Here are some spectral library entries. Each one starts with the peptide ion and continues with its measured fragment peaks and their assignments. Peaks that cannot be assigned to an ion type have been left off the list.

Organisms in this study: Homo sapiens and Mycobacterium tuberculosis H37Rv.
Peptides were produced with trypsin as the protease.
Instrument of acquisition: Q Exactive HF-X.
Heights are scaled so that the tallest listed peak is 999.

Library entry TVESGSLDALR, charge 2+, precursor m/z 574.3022
173.128 ... 999 a2
175.119 ... 234 y1
201.123 ... 385 b2
229.118 ... 69 internal VE
359.240 ... 131 y3
474.266 ... 84 y4
674.382 ... 66 y6
731.405 ... 208 y7
818.435 ... 347 y8
929.466 ... 130 y9-18
947.476 ... 672 y9
Probability correct: 99%

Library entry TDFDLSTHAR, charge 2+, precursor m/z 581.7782
110.072 ... 324 H immonium
120.081 ... 974 F immonium
175.119 ... 406 y1
189.087 ... 488 a2
217.082 ... 786 b2
235.108 ... 219 internal DF-28
246.157 ... 111 y2
263.103 ... 179 internal DF
342.694 ... 124 y6(2+)
378.130 ... 125 internal DFD
383.215 ... 142 y3
473.741 ... 266 y8(2+)
479.177 ... 240 b4
484.262 ... 258 y4
571.295 ... 999 y5
684.378 ... 912 y6
799.407 ... 822 y7
946.473 ... 586 y8
Probability correct: 99%

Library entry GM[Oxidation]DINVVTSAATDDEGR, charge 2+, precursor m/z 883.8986
201.123 ... 78 internal VT
205.064 ... 204 b2
232.141 ... 104 y2
256.092 ... 61 b3-64
320.090 ... 607 b3
343.161 ... 109 internal DIN
361.182 ... 183 y3
405.178 ... 250 a4
433.174 ... 97 b4
476.209 ... 173 y4
530.192 ... 136 b5-17
582.289 ... 67 b6-64
591.235 ... 57 y5
618.290 ... 110 a6
629.256 ... 76 b6-17
646.286 ... 157 b6
692.281 ... 137 y6
763.320 ... 143 y7
834.357 ... 180 y8
921.389 ... 372 y9
1022.435 ... 953 y10
1121.505 ... 999 y11
1220.577 ... 234 y12
1334.617 ... 518 y13
Probability correct: 99%